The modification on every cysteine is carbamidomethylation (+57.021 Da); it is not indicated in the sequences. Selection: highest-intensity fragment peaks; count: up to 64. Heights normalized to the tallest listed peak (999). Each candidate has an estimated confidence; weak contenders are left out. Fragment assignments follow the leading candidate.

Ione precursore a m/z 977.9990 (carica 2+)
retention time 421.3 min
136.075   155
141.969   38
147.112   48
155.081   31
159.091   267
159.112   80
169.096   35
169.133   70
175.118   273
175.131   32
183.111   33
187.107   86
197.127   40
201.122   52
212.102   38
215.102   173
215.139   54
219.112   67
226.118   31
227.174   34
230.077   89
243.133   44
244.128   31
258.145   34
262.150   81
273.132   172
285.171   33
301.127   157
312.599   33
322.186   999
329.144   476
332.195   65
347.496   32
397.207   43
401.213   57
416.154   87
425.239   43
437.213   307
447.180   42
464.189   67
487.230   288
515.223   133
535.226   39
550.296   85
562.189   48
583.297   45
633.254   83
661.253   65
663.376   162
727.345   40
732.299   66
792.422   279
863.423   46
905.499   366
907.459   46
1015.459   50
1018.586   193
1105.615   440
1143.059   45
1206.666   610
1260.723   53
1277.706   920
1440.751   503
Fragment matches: y1 = 175.118; y2 = 322.186; y3 = 437.213; y4 = 550.296; y5 = 663.376; y6 = 792.422; y7 = 905.499; y8 = 1018.586; y9 = 1105.615; y10 = 1206.666; y11 = 1277.706; y12 = 1440.751; b2 = 215.102; b3 = 329.144; b4 = 515.223; b5-NH3 = 661.253; b6-NH3 = 732.299; a2 = 187.107; a4 = 487.230; int(SL-H2O) = 183.111; int(SL) = 201.122; int(IE-CO) = 215.139; int(LI) = 227.174; int(DN) = 230.077; int(IE) = 243.133; int(NW-CO) = 273.132; int(NW) = 301.127; int(DNW) = 416.154; int(NWY) = 464.189; int(NWYA) = 535.226; imm Y = 136.075; imm W = 159.091
ID: VDNWYATSLIELIDFR
Est. probability: 99%
Alternatives: nothing close
Mods: none; Calculated mass: 1953.9836 Da; Precursor mass error: -0.1 ppm; Explained intensity: 84%; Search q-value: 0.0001

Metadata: The sample comes from Trichoplax sp. H2. Conditions of this sample: material: whole animals. Proteolytic enzyme: trypsin. MS instrument: Q Exactive | fragmentation: HCD.